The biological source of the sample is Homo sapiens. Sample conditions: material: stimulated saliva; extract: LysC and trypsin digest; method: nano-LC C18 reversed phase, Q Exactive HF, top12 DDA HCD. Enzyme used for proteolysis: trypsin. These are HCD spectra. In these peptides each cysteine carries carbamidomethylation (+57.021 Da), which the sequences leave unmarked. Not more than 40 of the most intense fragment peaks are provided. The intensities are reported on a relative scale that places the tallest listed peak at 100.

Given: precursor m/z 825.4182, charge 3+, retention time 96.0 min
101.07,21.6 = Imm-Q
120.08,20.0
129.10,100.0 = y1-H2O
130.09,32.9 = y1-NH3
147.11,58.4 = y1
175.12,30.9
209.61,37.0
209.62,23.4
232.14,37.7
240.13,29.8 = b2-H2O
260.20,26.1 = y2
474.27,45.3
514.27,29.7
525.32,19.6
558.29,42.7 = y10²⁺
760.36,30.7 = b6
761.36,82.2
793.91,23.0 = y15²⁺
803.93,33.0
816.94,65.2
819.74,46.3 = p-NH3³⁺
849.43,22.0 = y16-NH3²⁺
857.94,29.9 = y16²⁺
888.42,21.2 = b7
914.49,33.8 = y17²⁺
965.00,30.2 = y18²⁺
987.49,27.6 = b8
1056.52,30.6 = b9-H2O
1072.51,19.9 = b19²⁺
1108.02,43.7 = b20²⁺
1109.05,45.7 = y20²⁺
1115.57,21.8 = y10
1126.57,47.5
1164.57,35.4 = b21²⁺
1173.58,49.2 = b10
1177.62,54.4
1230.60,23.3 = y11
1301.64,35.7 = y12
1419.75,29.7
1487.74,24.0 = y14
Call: KQ[+0.9840]CQTLQVSVADAEQRGENALK
Posterior probability: 0.75
Competing matches: KQCQ[+0.9840]TLQVSVADAEQRGENALK (0.25)
Source protein: Keratin, type II cytoskeletal 4 (KRT4, P19013)
Position in protein: 374-395